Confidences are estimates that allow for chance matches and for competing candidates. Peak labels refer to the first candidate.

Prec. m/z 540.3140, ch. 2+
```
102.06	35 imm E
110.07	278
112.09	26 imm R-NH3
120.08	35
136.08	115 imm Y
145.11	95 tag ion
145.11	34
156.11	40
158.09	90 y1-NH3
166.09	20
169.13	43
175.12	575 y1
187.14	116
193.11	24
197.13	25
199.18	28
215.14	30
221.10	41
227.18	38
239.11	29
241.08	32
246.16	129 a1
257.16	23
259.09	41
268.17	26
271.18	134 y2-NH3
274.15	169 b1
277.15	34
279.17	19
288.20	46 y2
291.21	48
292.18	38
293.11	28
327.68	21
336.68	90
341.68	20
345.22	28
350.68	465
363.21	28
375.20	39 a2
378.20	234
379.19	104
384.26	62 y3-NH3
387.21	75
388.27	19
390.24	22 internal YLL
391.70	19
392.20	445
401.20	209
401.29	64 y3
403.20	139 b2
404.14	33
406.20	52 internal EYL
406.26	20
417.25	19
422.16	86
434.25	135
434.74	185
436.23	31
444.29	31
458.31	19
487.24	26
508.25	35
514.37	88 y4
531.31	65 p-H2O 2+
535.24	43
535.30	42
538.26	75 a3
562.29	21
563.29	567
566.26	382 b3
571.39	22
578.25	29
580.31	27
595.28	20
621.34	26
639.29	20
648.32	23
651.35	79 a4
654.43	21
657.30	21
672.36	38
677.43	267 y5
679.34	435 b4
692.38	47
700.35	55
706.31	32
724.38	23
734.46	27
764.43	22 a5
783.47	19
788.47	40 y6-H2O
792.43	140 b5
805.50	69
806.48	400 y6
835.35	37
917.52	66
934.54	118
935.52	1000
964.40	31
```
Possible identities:
1) [iTRAQ4plex]-EEYLLLR - 99%
Chemical formula: C47[13C]3H82N11[15N]O14
Theoretical neutral mass: 1078.6144 Da
Error: -0.9 ppm
Bonds covered: 6 of 6
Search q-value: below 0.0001
Organism: Mus musculus
Measured neutral mass: 1078.613 Da

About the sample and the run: The sample under study is from Mus musculus. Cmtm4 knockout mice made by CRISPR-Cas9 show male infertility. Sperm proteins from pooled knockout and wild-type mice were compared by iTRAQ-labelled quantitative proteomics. The sample: material: sperm; itraq mix: Cmtm4 knockout and wild type. The digestion used trypsin. Recorded on Q Exactive.